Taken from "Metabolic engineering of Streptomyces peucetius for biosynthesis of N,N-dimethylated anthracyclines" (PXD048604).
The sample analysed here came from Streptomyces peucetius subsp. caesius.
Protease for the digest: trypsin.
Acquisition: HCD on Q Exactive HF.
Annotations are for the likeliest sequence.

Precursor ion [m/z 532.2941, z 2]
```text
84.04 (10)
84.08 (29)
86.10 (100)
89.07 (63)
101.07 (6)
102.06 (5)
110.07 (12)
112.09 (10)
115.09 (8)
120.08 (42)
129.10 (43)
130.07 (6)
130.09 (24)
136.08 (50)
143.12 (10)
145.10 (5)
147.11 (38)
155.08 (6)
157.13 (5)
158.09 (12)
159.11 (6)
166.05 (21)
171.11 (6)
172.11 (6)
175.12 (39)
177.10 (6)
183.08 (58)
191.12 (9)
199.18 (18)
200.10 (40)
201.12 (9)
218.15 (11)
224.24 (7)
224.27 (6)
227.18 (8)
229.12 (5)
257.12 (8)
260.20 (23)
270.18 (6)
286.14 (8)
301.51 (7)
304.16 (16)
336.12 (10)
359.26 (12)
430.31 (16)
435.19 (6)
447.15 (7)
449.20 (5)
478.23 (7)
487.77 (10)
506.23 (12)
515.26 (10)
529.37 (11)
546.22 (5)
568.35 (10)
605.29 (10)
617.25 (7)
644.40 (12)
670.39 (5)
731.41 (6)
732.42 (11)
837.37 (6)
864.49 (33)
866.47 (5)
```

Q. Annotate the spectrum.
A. 147.11 (y1 +K), 260.20 (y2 +L), 359.26 (y3 +V), 430.31 (y4 +A), 529.37 (y5 +V), 644.40 (y6 +D), 864.49 (y8 +GY), 200.10 (b2 +AQ), 257.12 (b3 +G), 129.10 (y1-H2O), 130.09 (y1-NH3), 487.77 (y9-H2O(2+)), 183.08 (b2-NH3), 617.25 (b6-NH3), 172.11 (a2), 143.12 (internal VA-CO), 171.11 (internal VA), 270.18 (internal VAV), 286.14 (internal DVA), 336.12 (internal GYD), 435.19 (internal GYDV), 449.20 (internal YDVA), 84.04 (Imm-Q-NH3), 84.08 (Imm-K-NH3), 86.10 (Imm-L/I), 101.07 (Imm-Q), 136.08 (Imm-Y)

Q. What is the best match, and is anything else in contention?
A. AQGYDVAVLK
P(correct): 99%

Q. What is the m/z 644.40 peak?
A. What appears at m/z 644.40 is y6, namely the last 6 residues (DVAVLK), charge 1+.

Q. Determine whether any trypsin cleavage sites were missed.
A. There are none.

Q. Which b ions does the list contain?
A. b2 and b3.

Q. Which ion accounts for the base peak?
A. You are looking at Imm-L/I at m/z 86.10, which corresponds to the immonium ion of leucine or isoleucine.